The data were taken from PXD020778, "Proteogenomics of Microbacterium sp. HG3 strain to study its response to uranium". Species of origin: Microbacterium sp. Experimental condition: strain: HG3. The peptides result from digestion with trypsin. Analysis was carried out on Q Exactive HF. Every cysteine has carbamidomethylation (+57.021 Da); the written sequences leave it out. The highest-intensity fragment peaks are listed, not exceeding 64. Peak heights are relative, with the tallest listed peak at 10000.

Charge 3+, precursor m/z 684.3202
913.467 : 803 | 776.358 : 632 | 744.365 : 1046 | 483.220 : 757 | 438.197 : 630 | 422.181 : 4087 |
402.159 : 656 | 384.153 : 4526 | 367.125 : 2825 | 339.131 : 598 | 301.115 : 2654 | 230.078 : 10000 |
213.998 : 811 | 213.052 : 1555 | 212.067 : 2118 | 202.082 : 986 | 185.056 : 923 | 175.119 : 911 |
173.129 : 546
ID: DNATVGVGM(+15.99)GQVNRVDSCR - 0.90
Monoisotopic mass: 2049.9320 Da
Mass error: +3.3 ppm
Explained intensity: 76%
Backbone bonds with an ion: 5 of 18
From protein: Bifunctional phosphoribosylaminoimidazolecarboxamide formyltransferase/IMP cyclohydrolase (purH, A0ACD4B8Z2)
Measured neutral mass: 2049.939 Da
Peak assignments:
y1: 175.119
a2: 202.082
b2-H2O: 212.067
b2-NH3: 213.052
b2: 230.078
b3: 301.115
b4-H2O: 384.153
b4: 402.159
y3: 422.181
b5-H2O: 483.220